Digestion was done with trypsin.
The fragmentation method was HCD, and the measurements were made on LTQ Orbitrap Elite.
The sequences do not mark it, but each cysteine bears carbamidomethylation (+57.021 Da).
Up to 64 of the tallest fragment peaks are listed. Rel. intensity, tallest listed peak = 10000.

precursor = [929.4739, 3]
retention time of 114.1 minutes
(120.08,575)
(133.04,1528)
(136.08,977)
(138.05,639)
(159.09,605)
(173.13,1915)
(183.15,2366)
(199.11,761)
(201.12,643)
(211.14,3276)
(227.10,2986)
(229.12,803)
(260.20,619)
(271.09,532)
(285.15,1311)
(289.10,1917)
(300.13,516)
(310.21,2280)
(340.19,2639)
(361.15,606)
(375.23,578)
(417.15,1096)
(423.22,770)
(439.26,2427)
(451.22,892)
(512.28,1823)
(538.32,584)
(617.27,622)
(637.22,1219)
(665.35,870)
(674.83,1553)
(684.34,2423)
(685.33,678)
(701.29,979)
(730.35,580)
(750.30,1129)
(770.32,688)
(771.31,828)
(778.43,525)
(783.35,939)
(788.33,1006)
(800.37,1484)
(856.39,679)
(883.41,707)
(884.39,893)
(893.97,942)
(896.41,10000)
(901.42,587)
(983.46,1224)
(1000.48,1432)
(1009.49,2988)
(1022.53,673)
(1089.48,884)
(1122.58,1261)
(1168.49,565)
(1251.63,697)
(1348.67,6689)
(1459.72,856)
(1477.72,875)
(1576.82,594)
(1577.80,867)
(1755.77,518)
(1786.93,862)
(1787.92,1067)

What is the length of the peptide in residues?
Number of residues: 25.

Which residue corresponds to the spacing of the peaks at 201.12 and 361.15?
They sit 160.03 apart, and that matches cysteine (C) with carbamidomethylation (residue mass 160.03).

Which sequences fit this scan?
- SICQQNGIVPIVEPEILPDGDHDLK - 99%

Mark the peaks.
133.04 is immonium C(cam) | 173.13 is a2+ | 183.15 is PI-CO internal | 199.11 is EP-CO internal | 201.12 is b2+ | 211.14 is PI internal | 227.10 is EP internal | 229.12 is VE internal | 260.20 is y2+ | 285.15 is NGI internal | 289.10 is CQ internal | 310.21 is IVP internal | 340.19 is PEI internal | 361.15 is b3+ | 375.23 is y3+ | 417.15 is CQQ internal | 439.26 is PIVE internal | 512.28 is y4+ | 617.27 is b5+ | 637.22 is PDGDHD internal | 665.35 is PIVEPE internal | 674.83 is y12++ | 684.34 is y6+ | 730.35 is y13-H2O++ | 770.32 is b7-H2O+ | 771.31 is b7-NH3+ | 788.33 is b7+ | 883.41 is b8-H2O+ | 884.39 is b8-NH3+ | 893.97 is y16++ | 896.41 is y8+ | 901.42 is b8+ | 983.46 is b9-NH3+ | 1000.48 is b9+ | 1009.49 is y9+ | 1122.58 is y10+ | 1251.63 is y11+ | 1348.67 is y12+ | 1459.72 is y13-H2O+ | 1477.72 is y13+ | 1786.93 is y16+

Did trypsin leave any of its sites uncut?
Missed cleavages: none.